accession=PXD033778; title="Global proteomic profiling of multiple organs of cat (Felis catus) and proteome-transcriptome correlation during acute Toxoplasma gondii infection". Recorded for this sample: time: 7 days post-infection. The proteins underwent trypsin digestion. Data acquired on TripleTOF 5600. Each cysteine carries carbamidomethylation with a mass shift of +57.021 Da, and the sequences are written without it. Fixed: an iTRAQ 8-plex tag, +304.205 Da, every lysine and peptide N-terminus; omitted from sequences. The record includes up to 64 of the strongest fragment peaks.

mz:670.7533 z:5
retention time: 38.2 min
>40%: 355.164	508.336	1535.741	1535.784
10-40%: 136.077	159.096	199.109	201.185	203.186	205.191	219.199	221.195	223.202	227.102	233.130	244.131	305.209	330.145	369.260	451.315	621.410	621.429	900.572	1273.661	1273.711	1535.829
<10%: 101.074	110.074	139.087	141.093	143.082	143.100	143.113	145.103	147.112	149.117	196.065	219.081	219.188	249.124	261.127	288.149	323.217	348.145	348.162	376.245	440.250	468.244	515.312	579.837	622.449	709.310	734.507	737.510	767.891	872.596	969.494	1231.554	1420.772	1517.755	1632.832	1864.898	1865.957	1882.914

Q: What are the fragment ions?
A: 451.315 (y1), 508.336 (y2), 621.429 (y3), 734.507 (y4), 737.510 (b1), 369.260 (b1²⁺), 900.572 (b2), 515.312 (b3²⁺), 579.837 (b4²⁺), 1273.711 (b5), 1420.772 (b6), 1535.784 (b7), 1632.832 (b8), 1882.914 (b10), 1517.755 (b7-H2O), 1864.898 (b10-H2O), 872.596 (a2), 468.244 (int PEQI), 136.077 (imm Y)

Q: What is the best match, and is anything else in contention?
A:
- KYEEDFDPYSMFTPEQIIGK, 0.99

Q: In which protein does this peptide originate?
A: PDZ domain-containing protein (USH1C, A0ABI7XVH8), residues 489 to 508.